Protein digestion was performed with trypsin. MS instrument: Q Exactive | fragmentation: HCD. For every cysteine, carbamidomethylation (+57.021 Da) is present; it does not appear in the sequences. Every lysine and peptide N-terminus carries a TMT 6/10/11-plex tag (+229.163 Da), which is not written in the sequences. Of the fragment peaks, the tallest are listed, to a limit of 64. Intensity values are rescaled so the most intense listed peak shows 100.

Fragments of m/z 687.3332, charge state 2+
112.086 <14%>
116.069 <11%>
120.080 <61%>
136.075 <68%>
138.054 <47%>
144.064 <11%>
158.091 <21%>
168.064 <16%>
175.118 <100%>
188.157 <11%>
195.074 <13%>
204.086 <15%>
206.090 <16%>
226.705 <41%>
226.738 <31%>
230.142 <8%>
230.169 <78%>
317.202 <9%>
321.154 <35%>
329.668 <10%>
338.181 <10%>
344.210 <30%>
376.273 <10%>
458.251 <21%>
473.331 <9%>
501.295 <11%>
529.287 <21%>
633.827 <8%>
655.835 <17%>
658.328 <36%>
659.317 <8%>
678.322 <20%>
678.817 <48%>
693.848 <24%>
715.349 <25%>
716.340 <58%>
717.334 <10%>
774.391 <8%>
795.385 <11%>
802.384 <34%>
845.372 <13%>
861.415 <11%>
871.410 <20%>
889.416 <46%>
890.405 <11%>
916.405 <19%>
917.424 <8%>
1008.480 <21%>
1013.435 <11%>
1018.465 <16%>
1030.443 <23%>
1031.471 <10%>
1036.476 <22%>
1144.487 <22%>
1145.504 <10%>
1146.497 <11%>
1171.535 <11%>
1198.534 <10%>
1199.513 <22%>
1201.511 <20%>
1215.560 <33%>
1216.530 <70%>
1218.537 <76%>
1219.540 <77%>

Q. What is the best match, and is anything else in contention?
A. NNAEGSSFYR (0.99)

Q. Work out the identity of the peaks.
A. 112.09 = imm R-NH3, 120.08 = imm F, 136.08 = imm Y, 158.09 = y1-NH3, 175.12 = y1, 230.17 = cleaved tag, 321.15 = y2-NH3, 338.18 = y2, 344.21 = b1, 458.25 = b2, 501.30 = a3, 529.29 = b3, 658.33 = b4, 659.32 = y5, 678.32 = prec-H2O^2, 678.82 = prec-NH3^2, 715.35 = b5, 716.34 = y6, 717.33 = y6 13C, 774.39 = a6, 802.38 = b6, 845.37 = y7, 861.42 = a7, 871.41 = b7-H2O, 889.42 = b7, 890.41 = b7 13C, 916.41 = y8, 917.42 = y8 13C, 1008.48 = a8, 1013.44 = y9-NH3, 1018.47 = b8-H2O, 1030.44 = y9, 1036.48 = b8

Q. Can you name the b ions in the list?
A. b1, b2, b3, b4, b5, b6, b7 and b8.

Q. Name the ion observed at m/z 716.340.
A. m/z 716.340 is identified as y6, representing the last 6 residues (GSSFYR), charge 1+.